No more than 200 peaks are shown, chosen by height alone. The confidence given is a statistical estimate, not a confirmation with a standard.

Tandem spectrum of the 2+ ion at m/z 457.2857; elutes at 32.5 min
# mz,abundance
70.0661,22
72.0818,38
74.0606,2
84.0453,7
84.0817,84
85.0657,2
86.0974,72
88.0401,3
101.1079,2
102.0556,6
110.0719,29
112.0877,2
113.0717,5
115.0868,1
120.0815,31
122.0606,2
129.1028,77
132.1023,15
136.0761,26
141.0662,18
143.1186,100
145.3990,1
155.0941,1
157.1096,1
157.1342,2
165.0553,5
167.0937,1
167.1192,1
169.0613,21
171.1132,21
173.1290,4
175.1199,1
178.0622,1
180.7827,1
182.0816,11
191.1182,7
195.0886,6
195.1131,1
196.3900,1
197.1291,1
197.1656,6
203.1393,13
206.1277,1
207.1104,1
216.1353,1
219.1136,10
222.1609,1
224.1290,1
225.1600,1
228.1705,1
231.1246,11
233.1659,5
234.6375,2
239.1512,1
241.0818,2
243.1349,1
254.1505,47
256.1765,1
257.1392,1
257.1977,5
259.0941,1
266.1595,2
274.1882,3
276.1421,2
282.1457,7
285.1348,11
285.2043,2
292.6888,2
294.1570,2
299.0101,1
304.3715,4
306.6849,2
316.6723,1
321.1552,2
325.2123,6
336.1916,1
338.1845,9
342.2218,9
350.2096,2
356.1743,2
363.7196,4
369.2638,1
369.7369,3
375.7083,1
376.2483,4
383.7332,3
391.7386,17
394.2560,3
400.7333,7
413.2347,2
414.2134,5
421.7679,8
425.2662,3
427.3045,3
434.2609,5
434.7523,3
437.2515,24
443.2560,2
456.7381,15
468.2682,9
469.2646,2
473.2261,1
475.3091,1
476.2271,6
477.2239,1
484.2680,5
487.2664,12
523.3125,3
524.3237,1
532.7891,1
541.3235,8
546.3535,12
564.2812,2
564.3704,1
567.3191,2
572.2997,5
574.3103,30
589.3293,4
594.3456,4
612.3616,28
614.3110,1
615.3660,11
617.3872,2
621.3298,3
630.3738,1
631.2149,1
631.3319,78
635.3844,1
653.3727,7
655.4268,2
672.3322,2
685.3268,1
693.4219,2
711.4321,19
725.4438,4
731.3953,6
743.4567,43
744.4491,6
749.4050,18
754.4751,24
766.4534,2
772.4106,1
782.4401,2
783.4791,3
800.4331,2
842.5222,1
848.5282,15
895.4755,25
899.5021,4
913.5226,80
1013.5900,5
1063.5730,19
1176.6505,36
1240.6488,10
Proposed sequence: AVKKHFAL [99%]
Mods: none | Calculated monoisotopic mass: 912.5545 Da | Cleavages seen: 7 of 7 | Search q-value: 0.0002 | Order taken from the database: none
Explained peaks: y1+ at 132.1023; y2+ at 203.1393; y3+ at 350.2096; y4+ at 487.2664; y5+ at 615.3660; y6+ at 743.4567; y7+ at 842.5222; y7++ at 421.7679; b2+ at 171.1132; b4+ at 427.3045; b6+ at 711.4321; b7++ at 391.7386; y6-NH3++ at 363.7196; b5-H2O+ at 546.3535; b6-H2O+ at 693.4219; a2+ at 143.1186; internal HFA at 356.1743; internal KKH at 394.2560; internal KHFA at 484.2680; internal KKHF at 541.3235; imm V at 72.0818; imm K-NH3 at 84.0817; imm L/I at 86.0974; imm K at 101.1079; imm H at 110.0719; imm F at 120.0815

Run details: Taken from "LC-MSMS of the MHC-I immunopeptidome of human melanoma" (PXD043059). Species: Homo sapiens. Recorded for this sample: extract: MHC class I immunoprecipitated peptides. Enzyme field: none; sample not digested. Data were collected on orbitrap.